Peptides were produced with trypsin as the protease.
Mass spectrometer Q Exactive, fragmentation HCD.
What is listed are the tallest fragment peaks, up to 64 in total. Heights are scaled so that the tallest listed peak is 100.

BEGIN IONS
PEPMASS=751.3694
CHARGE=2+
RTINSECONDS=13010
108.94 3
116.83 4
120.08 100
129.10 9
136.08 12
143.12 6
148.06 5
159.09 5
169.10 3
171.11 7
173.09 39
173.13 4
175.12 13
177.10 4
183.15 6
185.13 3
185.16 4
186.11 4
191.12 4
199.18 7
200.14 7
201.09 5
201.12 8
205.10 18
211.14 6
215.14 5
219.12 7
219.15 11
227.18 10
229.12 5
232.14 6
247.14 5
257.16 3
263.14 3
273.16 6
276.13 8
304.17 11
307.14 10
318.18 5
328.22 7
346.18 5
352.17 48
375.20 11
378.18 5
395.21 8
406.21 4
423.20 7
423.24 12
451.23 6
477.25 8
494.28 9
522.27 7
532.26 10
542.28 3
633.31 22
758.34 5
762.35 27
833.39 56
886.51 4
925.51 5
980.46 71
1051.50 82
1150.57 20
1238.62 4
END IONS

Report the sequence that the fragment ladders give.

The neutral mass calculated from the precursor m/z 751.3694 and charge 2+ is 1500.724 Da.

y ions: C-terminus first, starting mass water plus a proton (19.018):
y1 175.12: +156.10 = R
y2 232.14: +57.02 = G
y3 346.18: +114.04 = N
y4 532.26: +186.08 = W
y5 633.31: +101.05 = T
y6 762.35: +129.04 = E
y7 833.39: +71.04 = A
y8 980.46: +147.07 = F
y9 1051.50: +71.04 = A
y10 1150.57: +99.07 = V
Going from the last y ion to the whole peptide (MH+): 351.16 = unidentified residues

The b series goes from the N-terminus, and its starting value is a proton (1.007):
b2 205.10: +204.09 = a mass that would fit F + G
b3 352.17: +147.07 = F
b4 451.23: +99.06 = V
b5 522.27: +71.04 = A

Together the steps give {204.09}FVAFAETWNGR, with each open stretch written as its mass.

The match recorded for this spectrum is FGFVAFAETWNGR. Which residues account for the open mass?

FG accounts for the 204.09 gap (calc. 204.090).
Whole peptide: calculated 1500.715 Da, measured 1500.724.

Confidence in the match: very high, 99%
Peaks accounted for:
| m/z | ion |
|---|---|
| 120.08 | imm. F |
| 143.12 | internal-VA-CO |
| 159.09 | imm. W |
| 171.11 | internal-VA |
| 173.09 | internal-AE-CO |
| 175.12 | y(1) |
| 177.10 | a(2) |
| 201.09 | internal-AE |
| 205.10 | b(2) |
| 219.15 | internal-FV-CO |
| 232.14 | y(2) |
| 247.14 | internal-FV |
| 304.17 | internal-GFV |
| 318.18 | internal-FVA |
| 346.18 | y(3) |
| 352.17 | b(3) |
| 375.20 | internal-GFVA |
| 423.24 | a(4) |
| 451.23 | b(4) |
| 494.28 | a(5) |
| 522.27 | b(5) |
| 532.26 | y(4) |
| 633.31 | y(5) |
| 762.35 | y(6) |
| 833.39 | y(7) |
| 980.46 | y(8) |
| 1051.50 | y(9) |
| 1150.57 | y(10) |